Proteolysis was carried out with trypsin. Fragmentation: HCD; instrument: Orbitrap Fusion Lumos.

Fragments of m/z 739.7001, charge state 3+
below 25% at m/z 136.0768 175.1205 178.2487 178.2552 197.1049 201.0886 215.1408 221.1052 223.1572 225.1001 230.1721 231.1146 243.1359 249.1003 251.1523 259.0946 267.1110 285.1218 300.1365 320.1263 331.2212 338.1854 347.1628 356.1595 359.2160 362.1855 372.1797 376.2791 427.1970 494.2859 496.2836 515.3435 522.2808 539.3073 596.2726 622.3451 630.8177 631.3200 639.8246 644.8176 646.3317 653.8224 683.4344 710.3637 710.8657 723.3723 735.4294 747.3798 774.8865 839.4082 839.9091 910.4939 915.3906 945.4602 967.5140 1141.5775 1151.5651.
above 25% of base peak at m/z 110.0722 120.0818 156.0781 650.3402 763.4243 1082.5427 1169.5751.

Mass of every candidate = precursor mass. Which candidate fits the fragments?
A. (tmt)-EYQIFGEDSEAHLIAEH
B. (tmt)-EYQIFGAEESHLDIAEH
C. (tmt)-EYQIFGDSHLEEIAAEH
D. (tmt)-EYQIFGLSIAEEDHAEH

Choose C, (tmt)-EYQIFGDSHLEEIAAEH. Matched b and y ions by option: 9 for A, 9 for B, 16 for C and 9 for D.

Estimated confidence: 0.99
Identified fragments: imm(H) 110.0722, imm(F) 120.0818, imm(Y) 136.0768, y1 156.0781, internal-SH-CO 197.1049, internal-AE 201.0886, internal-LE-CO 215.1408, internal-HL-CO 223.1572, internal-SH 225.1001, intact tag 230.1721, internal-LE 243.1359, internal-HL 251.1523, internal-EE 259.0946, y2-H2O 267.1110, y2 285.1218, internal-FGD 320.1263, a1 331.2212, internal-SHL 338.1854, y3 356.1595, b1 359.2160, internal-LEE 372.1797, y4 427.1970, a2 494.2859, b2 522.2808, a3 622.3451, b9-H2O++ 644.8176, b3 650.3402, b9++ 653.8224, b10++ 710.3637, b10++ isotope 710.8657, a4 735.4294, b4 763.4243, b11++ 774.8865, b12++ 839.4082, b12++ isotope 839.9091, b5 910.4939, b6 967.5140, b7 1082.5427, a8 1141.5775, b8-H2O 1151.5651, b8 1169.5751